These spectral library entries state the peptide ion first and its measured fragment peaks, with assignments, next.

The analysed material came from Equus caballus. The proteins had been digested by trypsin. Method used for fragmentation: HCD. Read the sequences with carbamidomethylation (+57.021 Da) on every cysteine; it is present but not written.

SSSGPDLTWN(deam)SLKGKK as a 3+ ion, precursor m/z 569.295
155.0823 <13.6>
157.0609 <36.4> = b2-H2O
158.0922 <8.7>
159.0916 <45.3> = immonium W
162.0380 <8.7>
175.0713 <34.9> = b2
175.1190 <19.4>
185.0930 <10.9>
187.1442 <46.0>
199.1805 <11.9>
207.1130 <21.8>
213.0875 <48.9>
215.1403 <19.4>
226.0809 <11.8>
226.8434 <82.3>
235.1084 <11.9>
242.1876 <8.2>
244.0934 <8.5> = b3-H2O
244.2131 <100.0>
270.1084 <23.2> = internal GPD
314.2199 <14.1> = y3-H2O
326.1711 <13.4> = internal PDL
332.2301 <18.6> = y3
338.1716 <9.6>
342.2133 <34.2>
420.0935 <8.4>
427.2218 <9.6> = internal PDLT
433.6141 <9.5>
434.1138 <11.5>
442.2341 <10.5>
457.2556 <8.6>
464.1285 <12.7>
470.1263 <18.3>
481.2794 <11.9> = y8++
487.1400 <26.0>
493.1452 <15.6>
493.6387 <14.3>
499.6468 <9.2>
502.1464 <15.0>
502.6431 <20.9>
508.2292 <17.3>
508.6489 <14.2>
511.2156 <16.5>
517.1558 <23.7>
522.6656 <8.6>
523.1516 <13.1>
531.8067 <10.1> = y9++
532.1639 <19.1>
539.1714 <19.3>
539.6616 <10.3>
540.1264 <11.5>
545.1721 <9.1>
660.4457 <27.7> = y6
694.3763 <10.5> = y12++
722.9024 <12.2> = y13++
723.3909 <9.3>
739.4116 <11.2>
766.4039 <9.9> = y14++
775.4719 <59.4> = y7
810.4140 <11.4>
815.4284 <8.4>
868.4599 <11.9>
961.5473 <29.2> = y8
1062.5957 <33.9> = y9
Confidence in the match: confident, 99%

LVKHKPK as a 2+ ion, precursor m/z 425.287
98.0703 <2.9>
101.1075 <5.0> = immonium K
102.0550 <4.3>
104.4666 <3.1>
110.0710 <21.1> = immonium H
118.6323 <2.7>
120.0804 <5.1>
129.1022 <100.0> = y1-H2O
131.1292 <6.1>
136.0755 <3.3>
146.9687 <4.0>
147.1127 <8.3> = y1
158.0894 <3.1>
175.1184 <5.0>
185.1647 <51.2> = a2
186.0228 <4.1>
213.1597 <11.4> = b2
226.1546 <11.2> = y2-H2O
226.8350 <15.4>
226.8669 <17.1>
228.1717 <4.7>
231.1238 <24.6>
244.1657 <30.7> = y2
244.2137 <11.8>
248.1510 <9.1>
258.1568 <3.1>
266.1608 <63.4>
287.9926 <3.0>
288.9769 <3.1>
302.1894 <3.2>
308.8593 <4.8>
310.2064 <5.2>
310.6999 <4.5> = y5-NH3++
319.2111 <10.6> = y5++
330.8737 <3.2>
331.9846 <5.0>
354.2490 <3.9> = y3-H2O
368.7455 <11.0> = y6++
372.2597 <16.5> = y3
387.1595 <8.0>
387.8695 <9.7>
394.2572 <10.8> = internal KHK
416.7812 <3.8>
460.3036 <5.2> = b4-H2O
491.3129 <5.5>
509.3188 <21.6> = y4
530.0981 <5.2>
607.4005 <3.3>
637.4166 <22.7> = y5
736.4795 <4.3> = y6
Confidence in the match: confident, 99%